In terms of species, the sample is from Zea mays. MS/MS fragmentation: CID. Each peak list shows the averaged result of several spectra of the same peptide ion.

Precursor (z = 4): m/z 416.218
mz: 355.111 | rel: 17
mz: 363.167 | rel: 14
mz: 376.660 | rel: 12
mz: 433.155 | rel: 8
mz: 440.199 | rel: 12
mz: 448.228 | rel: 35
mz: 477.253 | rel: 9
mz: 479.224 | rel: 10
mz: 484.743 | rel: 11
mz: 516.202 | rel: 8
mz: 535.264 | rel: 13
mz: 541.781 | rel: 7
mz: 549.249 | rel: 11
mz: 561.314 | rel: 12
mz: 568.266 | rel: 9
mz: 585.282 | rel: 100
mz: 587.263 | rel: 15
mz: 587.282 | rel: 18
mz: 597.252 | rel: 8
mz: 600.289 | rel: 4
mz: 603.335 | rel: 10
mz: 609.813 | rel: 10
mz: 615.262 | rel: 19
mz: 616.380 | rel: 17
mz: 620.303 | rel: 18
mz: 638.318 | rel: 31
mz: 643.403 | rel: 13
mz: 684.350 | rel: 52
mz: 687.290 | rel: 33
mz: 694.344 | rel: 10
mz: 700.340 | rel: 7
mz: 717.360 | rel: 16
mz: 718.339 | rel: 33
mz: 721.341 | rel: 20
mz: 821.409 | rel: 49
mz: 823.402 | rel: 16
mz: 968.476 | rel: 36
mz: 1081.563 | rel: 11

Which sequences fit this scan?
LLC(cam)GHLFHVHC(cam)LR, probability 99%

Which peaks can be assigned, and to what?
- internal C(cam)GH, 355.111
- y3, 448.228
- y11^3, 479.224
- y7^2, 484.743
- internal HLFH, 535.264
- y4-NH3, 568.266
- y4, 585.282
- y9^2, 609.813
- y10^2, 638.318
- y5, 684.350
- y11^2, 718.339
- y6, 821.409
- b7-H2O, 823.402
- y7, 968.476
- y8, 1081.563

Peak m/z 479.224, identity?
Peak at m/z 479.224, assigned y11^3: the last 11 residues (CGHLFHVHCLR), charge 3+.